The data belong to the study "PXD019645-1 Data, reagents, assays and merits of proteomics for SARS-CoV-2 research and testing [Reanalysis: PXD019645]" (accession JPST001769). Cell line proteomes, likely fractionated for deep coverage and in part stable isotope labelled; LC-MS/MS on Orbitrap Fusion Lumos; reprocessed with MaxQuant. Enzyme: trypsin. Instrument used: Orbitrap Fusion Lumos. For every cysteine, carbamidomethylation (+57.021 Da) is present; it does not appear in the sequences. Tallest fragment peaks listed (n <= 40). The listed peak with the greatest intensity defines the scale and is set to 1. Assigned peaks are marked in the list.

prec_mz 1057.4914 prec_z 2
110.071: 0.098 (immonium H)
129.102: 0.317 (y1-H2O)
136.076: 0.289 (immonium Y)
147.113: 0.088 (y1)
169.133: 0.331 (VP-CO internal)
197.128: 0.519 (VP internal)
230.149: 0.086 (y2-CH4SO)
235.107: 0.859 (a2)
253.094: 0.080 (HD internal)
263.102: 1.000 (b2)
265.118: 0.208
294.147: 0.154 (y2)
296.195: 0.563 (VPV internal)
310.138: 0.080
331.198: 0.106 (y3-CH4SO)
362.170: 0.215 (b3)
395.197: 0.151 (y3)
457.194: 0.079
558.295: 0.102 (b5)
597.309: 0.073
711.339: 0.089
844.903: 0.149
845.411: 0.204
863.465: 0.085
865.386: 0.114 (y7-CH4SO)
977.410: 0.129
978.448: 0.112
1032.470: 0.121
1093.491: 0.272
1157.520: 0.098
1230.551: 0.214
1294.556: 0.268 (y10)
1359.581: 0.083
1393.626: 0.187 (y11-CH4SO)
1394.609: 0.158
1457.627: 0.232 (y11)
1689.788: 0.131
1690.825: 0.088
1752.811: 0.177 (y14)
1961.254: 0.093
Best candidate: DFVPVVYHDLTCCLTM[+15.9949]K [0.99]
Modified residues: oxidation on M16 | Monoisotopic mass: 2112.9683 Da | Explained intensity: 71% | Bond coverage: 8 of 16 | Neutral mass: 2112.968 Da | Order taken from the database: D1-F2, P4-V5, H8-L14